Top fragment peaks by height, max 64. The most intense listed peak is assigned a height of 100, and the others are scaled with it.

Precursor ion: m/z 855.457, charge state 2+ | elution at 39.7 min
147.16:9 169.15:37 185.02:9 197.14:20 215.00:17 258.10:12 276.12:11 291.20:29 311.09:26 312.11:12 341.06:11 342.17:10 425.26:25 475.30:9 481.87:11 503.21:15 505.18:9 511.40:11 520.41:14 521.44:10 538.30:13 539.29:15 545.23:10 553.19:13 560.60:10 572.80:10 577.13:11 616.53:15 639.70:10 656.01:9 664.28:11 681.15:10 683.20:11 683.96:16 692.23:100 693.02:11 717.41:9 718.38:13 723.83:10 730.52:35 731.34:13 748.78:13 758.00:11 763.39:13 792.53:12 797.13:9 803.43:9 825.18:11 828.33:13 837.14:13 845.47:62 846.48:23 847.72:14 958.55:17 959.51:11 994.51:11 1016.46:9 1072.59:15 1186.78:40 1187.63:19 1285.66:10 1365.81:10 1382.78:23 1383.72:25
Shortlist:
#1 VDIPVNNIDNINIEK | almost certain
Modified residues: none; Formula: C74H124N20O26; Share of listed intensity explained: 49%; Cleavages seen: 12 of 14; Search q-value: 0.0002; Protein: Outer membrane efflux protein (Ccel_3395, B8I1P8); Residues: 208-222; Species: Ruminiclostridium cellulolyticum; Observed mass: 1708.899 Da
Assignments:
y(12)++	692.23
y(7)	845.47
y(10)	1186.78
y(6)	730.52
b(4)	425.26
y(12) M+1	1383.72
y(12)	1382.78
b(2)-H2O	197.14
y(10) M+1	1187.63
y(8)	958.55
b(2)	215.00
y(4)	503.21
y(5)	616.53
y(9)	1072.59
y(13)++	748.78
y(6) M+1	731.34
y(2)-H2O	258.10
y(2)	276.12
y(8) M+1	959.51
y(12)-NH3	1365.81
y(11)	1285.66
y(1)	147.16

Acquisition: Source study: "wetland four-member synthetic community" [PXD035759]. Sample details: organism: Ruminiclostridium cellulolyticum + Desulfovibrio vulgaris + Methanospirillum hungatei + Methanosaeta concilii; strain: H10 + Hildenborough + JF-1 + GP6; material: cells (quad-culture cell pellet); medium: modified VM medium with 10 g/L cellulose. Enzyme: trypsin. The instrument was LTQ Orbitrap Elite, and the fragmentation method was HCD. Fragment tolerance: 0.5 m/z.